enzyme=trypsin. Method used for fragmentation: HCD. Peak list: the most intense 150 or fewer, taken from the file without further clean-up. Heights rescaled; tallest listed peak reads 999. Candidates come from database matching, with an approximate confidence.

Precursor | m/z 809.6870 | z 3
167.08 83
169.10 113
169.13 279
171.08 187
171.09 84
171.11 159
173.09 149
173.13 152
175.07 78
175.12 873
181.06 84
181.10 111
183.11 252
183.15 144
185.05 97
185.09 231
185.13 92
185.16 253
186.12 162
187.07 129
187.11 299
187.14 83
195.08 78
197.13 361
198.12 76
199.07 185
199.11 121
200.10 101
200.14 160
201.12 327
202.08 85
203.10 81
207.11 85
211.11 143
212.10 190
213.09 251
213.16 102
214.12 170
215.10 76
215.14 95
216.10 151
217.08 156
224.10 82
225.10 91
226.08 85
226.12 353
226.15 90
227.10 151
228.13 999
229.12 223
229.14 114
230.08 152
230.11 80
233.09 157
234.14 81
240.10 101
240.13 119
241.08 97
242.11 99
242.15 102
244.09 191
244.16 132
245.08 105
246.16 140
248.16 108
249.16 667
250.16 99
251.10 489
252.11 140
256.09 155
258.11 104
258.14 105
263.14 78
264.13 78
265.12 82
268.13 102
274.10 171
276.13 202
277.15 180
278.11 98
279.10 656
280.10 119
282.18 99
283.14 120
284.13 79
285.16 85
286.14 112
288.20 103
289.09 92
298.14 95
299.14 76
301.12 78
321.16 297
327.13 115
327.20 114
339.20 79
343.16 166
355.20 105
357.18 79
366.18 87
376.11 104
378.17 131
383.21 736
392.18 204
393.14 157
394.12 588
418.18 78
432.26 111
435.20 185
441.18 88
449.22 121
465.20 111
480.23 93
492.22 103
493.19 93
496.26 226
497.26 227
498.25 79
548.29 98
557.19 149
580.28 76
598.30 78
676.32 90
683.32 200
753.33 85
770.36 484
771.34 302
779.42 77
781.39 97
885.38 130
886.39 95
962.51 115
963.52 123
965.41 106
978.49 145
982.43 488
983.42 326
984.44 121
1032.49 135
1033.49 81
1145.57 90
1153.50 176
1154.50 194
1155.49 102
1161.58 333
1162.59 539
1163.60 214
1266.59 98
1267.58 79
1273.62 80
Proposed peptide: IYDYDVYNDLGNPDSGENHAR [near certain, 99%]
Modified residues: none
Formula: C104H147N29O39
Precursor error: -0.8 ppm
Intensity explained: 29%
Backbone bonds with an ion: 12 of 20
Residues whose order the peaks leave open: I1-Y2, Y4-D9, G11-N12, G16-E17
Explained peaks: 175.12 (y1) | 246.16 (y2) | 249.16 (a2) | 250.16 (a2 M+1) | 256.09 (int(SGE-H2O)) | 274.10 (int(SGE)) | 277.15 (b2) | 285.16 (int(LGN)) | 286.14 (int(DLG)) | 327.13 (int(NPD)) | 343.16 (int(NDL)) | 366.18 (y3-NH3) | 378.17 (int(YDV)) | 383.21 (y3) | 392.18 (b3) | 393.14 (int(YND)) | 394.12 (int(DYD)) | 480.23 (y4-NH3) | 493.19 (int(DYDV)) | 497.26 (y4) | 557.19 (int(YDYD)) | 683.32 (y6) | 753.33 (y7-NH3) | 770.36 (y7) | 885.38 (y8) | 886.39 (y8 M+1) | 965.41 (y9-NH3) | 982.43 (y9) | 1153.50 (y11) | 1154.50 (y11 M+1) | 1266.59 (y12)